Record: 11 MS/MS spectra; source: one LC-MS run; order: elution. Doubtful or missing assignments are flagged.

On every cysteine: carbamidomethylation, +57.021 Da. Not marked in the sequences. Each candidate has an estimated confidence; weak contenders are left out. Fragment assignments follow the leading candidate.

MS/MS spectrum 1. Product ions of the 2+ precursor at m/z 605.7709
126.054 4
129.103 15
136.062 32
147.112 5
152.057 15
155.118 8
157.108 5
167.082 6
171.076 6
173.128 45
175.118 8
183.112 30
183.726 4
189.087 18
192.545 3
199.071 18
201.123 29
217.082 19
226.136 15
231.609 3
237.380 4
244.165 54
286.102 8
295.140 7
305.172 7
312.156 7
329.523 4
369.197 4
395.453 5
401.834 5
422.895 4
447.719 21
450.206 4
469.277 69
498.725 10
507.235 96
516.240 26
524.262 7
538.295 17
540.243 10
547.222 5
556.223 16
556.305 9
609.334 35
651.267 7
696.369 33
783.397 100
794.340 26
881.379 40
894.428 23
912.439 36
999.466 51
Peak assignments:
y1-H2O+: 129.103
y1+: 147.112
a2+: 173.128
b2-H2O+: 183.112
int. SE-CO: 189.087
int. SE-H2O: 199.071
b2+: 201.123
int. SE: 217.082
y2+: 244.165
y6-H3PO4++: 305.172
b3-H2O+: 312.156
y4+: 469.277
y5-H3PO4+: 538.295
y6-H3PO4+: 609.334
y7-H3PO4+: 696.369
y8-H3PO4+: 783.397
y7+: 794.340
y8+: 881.379
y9-H3PO4+: 912.439
y10-H3PO4+: 999.466
Proposed peptides:
- LSESSAS(+79.97)PQPK (98%)
Species: Homo sapiens; Precursor neutral mass: 1209.527 Da

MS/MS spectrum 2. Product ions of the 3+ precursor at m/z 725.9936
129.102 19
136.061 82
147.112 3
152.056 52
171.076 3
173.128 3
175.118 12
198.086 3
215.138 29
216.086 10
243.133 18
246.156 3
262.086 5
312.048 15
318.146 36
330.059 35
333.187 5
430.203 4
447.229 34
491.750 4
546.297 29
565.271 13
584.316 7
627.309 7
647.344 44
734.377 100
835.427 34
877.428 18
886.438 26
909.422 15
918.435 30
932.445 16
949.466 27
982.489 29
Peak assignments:
y1+: 175.118
a2+: 215.138
b2+: 243.133
y2+: 246.156
int. M(+15.99)N: 262.086
y3+: 333.187
y4-NH3+: 430.203
y4+: 447.229
b9-H3PO4++: 491.750
y5+: 546.297
b10-H3PO4++: 565.271
b5+: 584.316
y6+: 647.344
y7+: 734.377
y8+: 835.427
y17-H3PO4++: 918.435
y9-NH3+: 932.445
y9+: 949.466
b9-H3PO4+: 982.489
Proposed peptides:
- LENARLS(+79.97)SEM(+15.99)NTSTVNSAR (55%)
- LENARLSS(+79.97)EM(+15.99)NTSTVNSAR (40%)
Species: Homo sapiens; Precursor neutral mass: 2174.959 Da

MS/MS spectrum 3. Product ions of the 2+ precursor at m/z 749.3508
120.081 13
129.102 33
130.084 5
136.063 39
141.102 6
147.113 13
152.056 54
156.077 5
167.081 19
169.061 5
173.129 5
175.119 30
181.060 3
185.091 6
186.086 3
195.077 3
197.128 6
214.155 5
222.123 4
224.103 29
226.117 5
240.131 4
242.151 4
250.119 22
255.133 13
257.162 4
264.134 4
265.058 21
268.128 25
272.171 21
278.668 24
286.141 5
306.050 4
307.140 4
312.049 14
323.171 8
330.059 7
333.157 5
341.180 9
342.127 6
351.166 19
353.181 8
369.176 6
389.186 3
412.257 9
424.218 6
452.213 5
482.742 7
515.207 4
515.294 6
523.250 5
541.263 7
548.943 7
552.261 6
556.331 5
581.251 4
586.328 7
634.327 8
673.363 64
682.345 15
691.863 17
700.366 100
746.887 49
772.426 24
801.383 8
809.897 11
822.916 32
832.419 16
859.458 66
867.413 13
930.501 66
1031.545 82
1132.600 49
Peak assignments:
b2-H3PO4+: 167.081
y1+: 175.119
b2+: 265.058
b3-H3PO4+: 268.128
y2+: 272.171
int. TAAP: 341.180
b4-H3PO4+: 369.176
y5+: 515.294
b6-H3PO4+: 541.263
y6+: 586.328
y7+: 673.363
p-H3PO4++: 700.366
y8+: 772.426
y9+: 859.458
y10+: 930.501
y11+: 1031.545
y12+: 1132.600
Proposed peptides:
- S(+79.97)PTTTASVSATAAPR (99%)
Species: Homo sapiens; Precursor neutral mass: 1496.687 Da

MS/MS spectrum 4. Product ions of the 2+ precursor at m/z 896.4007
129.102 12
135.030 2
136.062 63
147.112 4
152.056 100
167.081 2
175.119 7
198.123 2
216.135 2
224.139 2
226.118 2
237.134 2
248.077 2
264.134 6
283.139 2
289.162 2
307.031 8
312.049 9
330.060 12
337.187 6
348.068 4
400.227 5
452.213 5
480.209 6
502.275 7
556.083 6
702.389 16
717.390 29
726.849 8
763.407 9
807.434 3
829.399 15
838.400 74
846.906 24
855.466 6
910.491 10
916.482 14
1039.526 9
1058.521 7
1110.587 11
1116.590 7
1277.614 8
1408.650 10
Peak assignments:
y1+: 175.119
b2-H2O+: 224.139
y2+: 289.162
y4+: 502.275
y6+: 702.389
y14-H3PO4++: 726.849
y8+: 910.491
y9+: 1039.526
Proposed peptides:
- QLSADS(+79.97)AEAHSLNVNR (80%)
- QLS(+79.97)ADSAEAHSLNVNR (10%)
Species: Homo sapiens; Precursor neutral mass: 1790.787 Da

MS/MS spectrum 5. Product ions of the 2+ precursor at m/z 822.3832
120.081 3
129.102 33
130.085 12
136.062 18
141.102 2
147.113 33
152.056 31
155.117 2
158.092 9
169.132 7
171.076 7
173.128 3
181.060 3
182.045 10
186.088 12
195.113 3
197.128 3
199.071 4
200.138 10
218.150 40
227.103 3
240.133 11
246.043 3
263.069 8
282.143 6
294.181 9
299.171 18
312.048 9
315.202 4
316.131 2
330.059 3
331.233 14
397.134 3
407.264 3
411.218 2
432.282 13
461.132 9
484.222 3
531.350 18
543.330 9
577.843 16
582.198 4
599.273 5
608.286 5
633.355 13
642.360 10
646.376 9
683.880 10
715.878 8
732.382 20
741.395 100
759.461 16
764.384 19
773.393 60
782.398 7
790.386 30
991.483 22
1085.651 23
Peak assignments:
y1-H2O+: 129.102
y1-NH3+: 130.085
y1+: 147.113
b2-CH4SO+: 199.071
y2-H2O+: 200.138
y2+: 218.150
b2+: 263.069
y3+: 331.233
y4+: 432.282
b4-H3PO4+: 461.132
y5+: 531.350
y10++: 543.330
y11-H3PO4++: 577.843
b11-H3PO4++: 608.286
y12-H3PO4++: 642.360
y6+: 646.376
y13-H3PO4++: 715.878
y7+: 759.461
p-H3PO4++: 773.393
p-CH4SO++: 790.386
y10+: 1085.651
Proposed peptides:
- DM(+15.99)ES(+79.97)PTKLDVTLAK (99%)
Species: Homo sapiens; Precursor neutral mass: 1642.752 Da

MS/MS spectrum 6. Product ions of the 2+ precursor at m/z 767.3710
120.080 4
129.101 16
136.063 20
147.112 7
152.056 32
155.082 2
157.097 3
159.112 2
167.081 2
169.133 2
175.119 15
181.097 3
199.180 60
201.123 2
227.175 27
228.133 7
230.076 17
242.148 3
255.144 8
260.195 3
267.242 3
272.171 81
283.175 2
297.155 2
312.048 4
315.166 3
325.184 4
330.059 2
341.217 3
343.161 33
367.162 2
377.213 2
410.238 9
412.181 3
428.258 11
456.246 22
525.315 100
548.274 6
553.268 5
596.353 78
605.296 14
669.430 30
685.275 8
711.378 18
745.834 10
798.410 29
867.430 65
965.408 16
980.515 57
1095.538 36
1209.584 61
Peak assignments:
int. GV-CO: 129.101
int. PG: 155.082
int. GV: 157.097
y1+: 175.119
a2+: 199.180
b2+: 227.175
int. LN: 228.133
int. ND: 230.076
y2-NH3+: 255.144
y2+: 272.171
int. APGV: 325.184
b3+: 341.217
int. LND: 343.161
y4+: 428.258
b4+: 456.246
y5+: 525.315
y11-H3PO4++: 548.274
y6+: 596.353
y12-H3PO4++: 605.296
y7+: 711.378
y8+: 798.410
y9-H3PO4+: 867.430
y9+: 965.408
y10-H3PO4+: 980.515
y11-H3PO4+: 1095.538
y12-H3PO4+: 1209.584
Proposed peptides:
- ILNDLS(+79.97)SDAPGVPR (98%)
Species: Homo sapiens; Precursor neutral mass: 1532.727 Da

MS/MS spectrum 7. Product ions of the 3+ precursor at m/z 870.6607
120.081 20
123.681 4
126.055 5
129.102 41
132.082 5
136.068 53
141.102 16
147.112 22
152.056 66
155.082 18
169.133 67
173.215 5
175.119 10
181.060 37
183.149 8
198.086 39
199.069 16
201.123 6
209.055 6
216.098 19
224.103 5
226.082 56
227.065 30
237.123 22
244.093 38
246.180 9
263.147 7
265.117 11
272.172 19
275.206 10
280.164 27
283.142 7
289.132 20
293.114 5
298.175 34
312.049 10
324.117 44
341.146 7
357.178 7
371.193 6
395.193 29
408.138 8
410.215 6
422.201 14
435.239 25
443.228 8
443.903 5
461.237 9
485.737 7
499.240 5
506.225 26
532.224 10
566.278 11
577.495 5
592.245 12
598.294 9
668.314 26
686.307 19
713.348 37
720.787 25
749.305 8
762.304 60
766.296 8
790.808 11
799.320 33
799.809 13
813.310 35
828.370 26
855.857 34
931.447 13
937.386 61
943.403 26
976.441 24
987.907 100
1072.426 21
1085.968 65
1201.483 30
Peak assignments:
F immonium: 120.081
y1-H2O+: 129.102
y1+: 147.112
a2+: 216.098
b2-H2O+: 226.082
b2-NH3+: 227.065
b2+: 244.093
y2+: 275.206
b3-NH3+: 324.117
b3+: 341.146
y5++: 357.178
b4-H2O+: 422.201
y3+: 435.239
y4+: 566.278
y9-H2O++: 592.245
b6-H3PO4+: 686.307
y5+: 713.348
y6+: 828.370
y7+: 943.403
y8+: 1072.426
y9+: 1201.483
Proposed peptides:
- QDPVT(+79.97)YIS(+79.97)ETDEEDDFMCKK (40%)
- QDPVTYIS(+79.97)ET(+79.97)DEEDDFMCKK (15%)
- QDPVTY(+79.97)IS(+79.97)ETDEEDDFMCKK (10%)
- QDPVT(+79.97)YISET(+79.97)DEEDDFMCKK (10%)
Species: Homo sapiens; Precursor neutral mass: 2608.960 Da

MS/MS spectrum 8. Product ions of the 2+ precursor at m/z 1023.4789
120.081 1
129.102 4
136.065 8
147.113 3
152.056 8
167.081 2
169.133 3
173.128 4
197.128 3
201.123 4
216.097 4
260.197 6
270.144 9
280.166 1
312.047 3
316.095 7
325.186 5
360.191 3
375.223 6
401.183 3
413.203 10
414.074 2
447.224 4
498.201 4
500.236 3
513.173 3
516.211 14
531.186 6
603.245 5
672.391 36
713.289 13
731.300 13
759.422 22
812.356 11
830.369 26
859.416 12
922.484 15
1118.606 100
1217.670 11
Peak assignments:
y1-H2O+: 129.102
y1+: 147.113
int. VP-CO: 169.133
a2+: 173.128
int. VP: 197.128
b2+: 201.123
int. SQ: 216.097
y2+: 260.197
b3-H3PO4+: 270.144
int. QVP: 325.186
int. PVY: 360.191
y3+: 375.223
b4-H3PO4+: 401.183
int. PSID: 413.203
int. S(+79.97)MD: 414.074
int. PVYS: 447.224
b5-H3PO4+: 516.211
b6-H3PO4+: 603.245
y6+: 672.391
b7-H3PO4+: 731.300
y7+: 759.422
b8-H3PO4+: 830.369
y8+: 922.484
y10+: 1118.606
y11+: 1217.670
Proposed peptides:
- SLS(+79.97)MDSQVPVYSPSIDLK (80%)
- SLSMDS(+79.97)QVPVYSPSIDLK (15%)
- S(+79.97)LSMDSQVPVYSPSIDLK (5%)
Species: Homo sapiens; Precursor neutral mass: 2044.943 Da

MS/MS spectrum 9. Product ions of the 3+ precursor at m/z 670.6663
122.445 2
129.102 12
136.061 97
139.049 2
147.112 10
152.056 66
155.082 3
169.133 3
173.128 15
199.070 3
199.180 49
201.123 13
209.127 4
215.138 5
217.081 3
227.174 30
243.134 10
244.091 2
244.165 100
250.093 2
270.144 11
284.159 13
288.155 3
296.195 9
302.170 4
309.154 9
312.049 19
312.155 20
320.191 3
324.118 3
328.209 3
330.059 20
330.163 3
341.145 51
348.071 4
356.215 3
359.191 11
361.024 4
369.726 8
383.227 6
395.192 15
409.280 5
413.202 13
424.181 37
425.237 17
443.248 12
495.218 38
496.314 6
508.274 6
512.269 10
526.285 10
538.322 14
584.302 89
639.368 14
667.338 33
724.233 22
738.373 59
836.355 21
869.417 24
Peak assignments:
y1-H2O+: 129.102
y1+: 147.112
int. SI-CO: 173.128
int. ES-H2O: 199.070
a2+: 199.180
int. SI: 201.123
int. IT: 215.138
int. ES: 217.081
b2+: 227.174
int. LE: 243.134
int. QD: 244.091
y2+: 244.165
int. TVS-H2O: 270.144
int. SIT-H2O: 284.159
int. TVS: 288.155
int. SIT: 302.170
int. LES-H2O: 312.155
int. LES: 330.163
int. PQD: 341.145
b3+: 356.215
y3+: 359.191
b4-H2O+: 425.237
b4+: 443.248
b5-H2O+: 538.322
y5+: 584.302
b6-H2O+: 639.368
y6-H3PO4+: 667.338
y7-H3PO4+: 738.373
y7+: 836.355
y8-H3PO4+: 869.417
Proposed peptides:
- ILESITVSSLMAT(+79.97)PQDPK (99%)
Species: Homo sapiens; Precursor neutral mass: 2008.977 Da

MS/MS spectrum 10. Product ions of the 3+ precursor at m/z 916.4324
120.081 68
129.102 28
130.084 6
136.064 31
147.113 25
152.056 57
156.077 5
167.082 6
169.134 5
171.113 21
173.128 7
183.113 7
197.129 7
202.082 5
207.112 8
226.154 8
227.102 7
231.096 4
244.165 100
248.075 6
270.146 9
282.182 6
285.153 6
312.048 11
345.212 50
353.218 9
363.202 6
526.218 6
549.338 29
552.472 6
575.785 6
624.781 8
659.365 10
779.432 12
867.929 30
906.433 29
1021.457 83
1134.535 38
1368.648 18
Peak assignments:
F immonium: 120.081
y1-H2O+: 129.102
y1+: 147.113
int. PV-CO: 169.134
b2+: 171.113
int. PV: 197.129
int. NS: 202.082
y2-H2O+: 226.154
int. TE: 231.096
y2+: 244.165
y3+: 345.212
b4-H3PO4+: 353.218
b6-H3PO4+: 549.338
y6+: 659.365
b8-H3PO4+: 779.432
y8+: 906.433
y9+: 1021.457
y10+: 1134.535
y12+: 1368.648
Proposed peptides:
- VALS(+79.97)PVTENSTSLSFLDSCNSLTPK (85%)
Species: Homo sapiens; Precursor neutral mass: 2746.275 Da

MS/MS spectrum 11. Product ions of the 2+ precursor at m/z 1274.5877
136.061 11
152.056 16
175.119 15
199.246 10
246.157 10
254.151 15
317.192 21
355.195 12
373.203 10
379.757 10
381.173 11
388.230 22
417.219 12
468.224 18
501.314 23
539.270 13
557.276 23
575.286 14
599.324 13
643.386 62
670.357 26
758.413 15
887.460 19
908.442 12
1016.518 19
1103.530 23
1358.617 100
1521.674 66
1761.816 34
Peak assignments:
y1+: 175.119
y2+: 246.157
b3-H2O+: 254.151
y3+: 317.192
y4+: 388.230
int. AITM: 417.219
y5+: 501.314
b6-H2O+: 599.324
y7+: 643.386
b7-H2O+: 670.357
y8+: 758.413
y9+: 887.460
y11+: 1103.530
y14-H3PO4+: 1358.617
y15-H3PO4+: 1521.674
Proposed peptides:
- LSAITMALQYGS(+79.97)ESEEDAALAAAR (95%)
Species: Homo sapiens; Precursor neutral mass: 2547.161 Da

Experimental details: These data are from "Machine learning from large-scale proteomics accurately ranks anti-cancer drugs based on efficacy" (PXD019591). The sample derives from Homo sapiens. Protease: trypsin. Spectra were acquired on Q Exactive Plus.